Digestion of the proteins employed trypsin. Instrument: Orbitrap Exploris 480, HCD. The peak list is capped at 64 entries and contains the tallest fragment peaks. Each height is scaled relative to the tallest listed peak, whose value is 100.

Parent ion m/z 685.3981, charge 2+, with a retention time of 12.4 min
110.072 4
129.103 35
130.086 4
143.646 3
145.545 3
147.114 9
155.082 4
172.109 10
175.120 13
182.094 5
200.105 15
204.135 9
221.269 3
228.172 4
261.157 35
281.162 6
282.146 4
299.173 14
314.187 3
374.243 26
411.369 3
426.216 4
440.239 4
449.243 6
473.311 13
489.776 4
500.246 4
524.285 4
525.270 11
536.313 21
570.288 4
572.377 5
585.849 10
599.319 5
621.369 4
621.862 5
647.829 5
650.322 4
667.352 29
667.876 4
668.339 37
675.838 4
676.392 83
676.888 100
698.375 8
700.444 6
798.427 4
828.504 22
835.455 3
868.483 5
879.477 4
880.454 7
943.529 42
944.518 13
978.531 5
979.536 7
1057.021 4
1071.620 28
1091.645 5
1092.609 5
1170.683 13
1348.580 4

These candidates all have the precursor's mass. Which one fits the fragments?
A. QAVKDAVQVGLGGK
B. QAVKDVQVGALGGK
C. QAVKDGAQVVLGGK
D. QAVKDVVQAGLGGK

C; QAVKDGAQVVLGGK. The b and y ions that match come to 13 for A, 14 for B, 18 for C and 14 for D.

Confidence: very high, 99%
Matched peaks: 676.888 = prec-17^2+; 676.392 = prec-18^2+; 943.529 = y10; 129.103 = y1-18; 261.157 = y3; 1071.620 = y11; 374.243 = y4; 828.504 = y9; 536.313 = y11^2+; 200.105 = b2; 299.173 = b3; 1170.683 = y12; 473.311 = y5; 525.270 = b5-17; 585.849 = y12^2+; 172.109 = a2; 147.114 = y1; 204.135 = y2; 979.536 = b10-17; 880.454 = b9-17; 700.444 = y7; 449.243 = b9^2+; 281.162 = b3-18; 182.094 = b2-18; 599.319 = b6; 572.377 = y6; 978.531 = b10-18; 1092.609 = b11-17; 282.146 = b3-17; 621.369 = y13^2+; 228.172 = int(VK); 524.285 = b5-18; 798.427 = b8; 130.086 = y1-17; 440.239 = b9-18^2+; 879.477 = b9-18; 489.776 = b10-18^2+